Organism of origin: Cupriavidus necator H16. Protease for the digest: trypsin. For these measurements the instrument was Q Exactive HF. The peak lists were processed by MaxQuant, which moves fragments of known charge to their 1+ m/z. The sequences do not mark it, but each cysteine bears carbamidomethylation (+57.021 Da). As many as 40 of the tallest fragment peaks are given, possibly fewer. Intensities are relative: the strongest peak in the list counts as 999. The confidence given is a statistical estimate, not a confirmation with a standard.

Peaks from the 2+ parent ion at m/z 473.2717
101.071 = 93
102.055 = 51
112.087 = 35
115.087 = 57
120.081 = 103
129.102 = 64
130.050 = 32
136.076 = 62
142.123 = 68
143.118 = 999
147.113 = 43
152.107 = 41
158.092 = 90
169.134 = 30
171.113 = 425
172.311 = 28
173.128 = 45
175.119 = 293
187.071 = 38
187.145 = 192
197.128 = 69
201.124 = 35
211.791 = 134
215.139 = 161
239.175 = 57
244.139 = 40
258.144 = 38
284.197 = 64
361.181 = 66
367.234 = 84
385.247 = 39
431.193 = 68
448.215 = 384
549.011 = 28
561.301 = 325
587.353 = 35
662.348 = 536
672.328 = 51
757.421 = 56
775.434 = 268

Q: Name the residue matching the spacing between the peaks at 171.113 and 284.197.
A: gap=113.084; residue=leucine or isoleucine (L/I); residue mass=113.084

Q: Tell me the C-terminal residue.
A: Arginine, i.e. R.

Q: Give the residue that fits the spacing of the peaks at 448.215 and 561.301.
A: The gap equals 113.086 and corresponds to leucine or isoleucine (L/I), which has a residue mass of 113.084.

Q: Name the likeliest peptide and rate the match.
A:
1) GLLTISGER (prob. 99%)

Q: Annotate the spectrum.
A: imm. E at 102.055, imm. R-NH3 at 112.087, a2 at 143.118, y1-NH3 at 158.092, b2 at 171.113, int. IS-CO at 173.128, y1 at 175.119, int. GE at 187.071, int. LT-CO at 187.145, int. LT-H2O at 197.128, int. IS at 201.124, int. LT at 215.139, int. ISG at 258.144, b3 at 284.197, y3 at 361.181, b4-H2O at 367.234, b4 at 385.247, y4-NH3 at 431.193, y4 at 448.215, y5 at 561.301, y6 at 662.348, y7-H2O at 757.421, y7 at 775.434

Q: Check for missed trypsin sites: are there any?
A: None present.

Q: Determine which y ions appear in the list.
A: y1, y3, y4, y5, y6 and y7.

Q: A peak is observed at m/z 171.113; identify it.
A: m/z 171.113 is due to b2, that is, the first 2 residues (GL), charge 1+.

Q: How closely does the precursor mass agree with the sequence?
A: Since the calculated m/z is 473.2718, the error works out to -0.3 ppm.